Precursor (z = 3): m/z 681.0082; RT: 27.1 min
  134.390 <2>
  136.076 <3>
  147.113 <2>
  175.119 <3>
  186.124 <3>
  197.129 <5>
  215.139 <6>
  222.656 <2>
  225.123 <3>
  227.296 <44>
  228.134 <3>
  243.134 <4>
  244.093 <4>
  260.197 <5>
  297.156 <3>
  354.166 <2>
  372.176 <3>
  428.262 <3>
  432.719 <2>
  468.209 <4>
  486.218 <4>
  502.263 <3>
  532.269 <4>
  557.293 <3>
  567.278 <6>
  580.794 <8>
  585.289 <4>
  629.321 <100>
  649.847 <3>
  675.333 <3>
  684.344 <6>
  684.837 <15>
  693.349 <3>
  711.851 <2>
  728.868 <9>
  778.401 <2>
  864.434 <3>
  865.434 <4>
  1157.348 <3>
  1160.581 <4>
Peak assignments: 175.119: y1+; 502.263: y4+; 864.434: y7+; 432.719: y7++; 532.269: y9++; 1160.581: y10+; 580.794: y10++; 629.321: y11++; 693.349: y12++; 728.868: y13++; 778.401: y14++; 243.134: b2+; 372.176: b3+; 486.218: b4+; 585.289: b5+; 684.344: y12-H2O++; 684.837: y12-NH3++; 225.123: b2-H2O+; 354.166: b3-H2O+; 468.209: b4-H2O+; 567.278: b5-H2O+; 215.139: a2+; 557.293: a5+; 675.333: p-NH3+++; 244.093: int. EN; 297.156: int. AQP
Best candidate: ELENVAQPPQAPHQPTER
Confidence: 0.99
Other possibilities: none found
Theoretical neutral mass: 2040.0025 Da
Precursor error: +0.1 ppm
Share of listed intensity explained: 72%
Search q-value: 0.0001
Protein: Supervillin (SVIL, O95425)
Residues: 492-509
Protein's organism: Homo sapiens
Precursor neutral mass: 2040.003 Da

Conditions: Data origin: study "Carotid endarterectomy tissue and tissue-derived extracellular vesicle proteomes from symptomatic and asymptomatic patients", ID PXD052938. Species of origin: Homo sapiens. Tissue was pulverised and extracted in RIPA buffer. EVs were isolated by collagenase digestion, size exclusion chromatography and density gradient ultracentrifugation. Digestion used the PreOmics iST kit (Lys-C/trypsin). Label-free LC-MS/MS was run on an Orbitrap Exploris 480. Enzymatic digestion was performed using trypsin. Fragmentation by HCD; spectra measured on Orbitrap Exploris 480.